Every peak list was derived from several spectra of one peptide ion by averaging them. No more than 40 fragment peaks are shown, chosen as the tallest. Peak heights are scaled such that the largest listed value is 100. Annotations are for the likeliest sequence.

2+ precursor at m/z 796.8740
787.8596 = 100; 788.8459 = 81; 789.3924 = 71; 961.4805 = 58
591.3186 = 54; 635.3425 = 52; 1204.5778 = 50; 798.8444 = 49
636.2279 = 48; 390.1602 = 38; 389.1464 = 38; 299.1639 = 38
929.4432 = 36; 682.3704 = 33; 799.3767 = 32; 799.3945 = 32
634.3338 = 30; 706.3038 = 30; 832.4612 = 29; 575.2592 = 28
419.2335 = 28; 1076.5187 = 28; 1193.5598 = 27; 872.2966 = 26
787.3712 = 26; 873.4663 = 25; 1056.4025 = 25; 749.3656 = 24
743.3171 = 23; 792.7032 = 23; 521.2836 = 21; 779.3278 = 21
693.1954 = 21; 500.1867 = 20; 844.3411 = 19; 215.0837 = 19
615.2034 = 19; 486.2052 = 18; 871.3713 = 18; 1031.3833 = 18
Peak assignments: 419.2335: y3 +LMR, 591.3186: y5 +AT, 832.4612: y7 +QL, 961.4805: y8 +E, 1076.5187: y9 +D, 1204.5778: y10 +Q, 389.1464: b3 +QME, 500.1867: b4-NH3, 615.2034: b5-NH3, 872.2966: b7-NH3, 1056.4025: b9-NH3, 787.8596: p-H2O++, 486.2052: internal DEQL
Putative peptide: QMEQDEQLATLMR
Confidence: 0.99
Mods: none | Elemental formula: C64H109N19O24S2 | Matched intensity: 36% | Backbone bonds with an ion: 6 of 12 | Order not shown by the fragments: Q1-E3, Q7-L8, A9-T10, L11-R13

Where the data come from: Sample from Zea mays. How were the ions fragmented? By CID.